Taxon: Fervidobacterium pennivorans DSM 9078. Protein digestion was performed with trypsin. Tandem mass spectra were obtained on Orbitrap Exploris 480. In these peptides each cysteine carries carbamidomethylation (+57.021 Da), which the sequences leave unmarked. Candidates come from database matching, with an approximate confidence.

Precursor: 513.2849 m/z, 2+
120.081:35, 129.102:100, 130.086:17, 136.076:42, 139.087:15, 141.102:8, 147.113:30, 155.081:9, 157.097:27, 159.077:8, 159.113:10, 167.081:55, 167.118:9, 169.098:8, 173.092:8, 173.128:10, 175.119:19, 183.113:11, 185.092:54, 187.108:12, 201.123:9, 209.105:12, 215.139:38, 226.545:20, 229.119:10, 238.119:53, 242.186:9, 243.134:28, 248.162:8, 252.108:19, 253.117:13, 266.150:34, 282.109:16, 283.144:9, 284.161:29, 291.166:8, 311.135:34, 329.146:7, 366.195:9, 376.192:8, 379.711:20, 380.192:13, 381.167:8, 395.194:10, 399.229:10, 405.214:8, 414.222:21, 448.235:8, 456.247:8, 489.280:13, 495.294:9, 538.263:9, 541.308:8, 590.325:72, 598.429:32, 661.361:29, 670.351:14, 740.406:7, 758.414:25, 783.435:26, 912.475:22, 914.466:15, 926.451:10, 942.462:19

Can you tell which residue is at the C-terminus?
Residue: lysine (K).

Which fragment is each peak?
147.113  y1 +K
291.166  y3 +SG
541.308  y5 +HI
670.351  y6 +E
783.435  y7 +I
912.475  y8 +E
243.134  b2 +IE
129.102  y1-18
130.086  y1-17
187.108  y2-17
215.139  a2

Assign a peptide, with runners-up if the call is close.
* IEIEHISGK, 0.99

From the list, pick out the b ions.
b2.

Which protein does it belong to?
Flavin-nucleotide-binding protein (Ferpe_1724, H9UE37), residues 144 to 152.

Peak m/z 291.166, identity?
Ion y3 is the peak at m/z 291.166: the last 3 residues (SGK), charge 1+.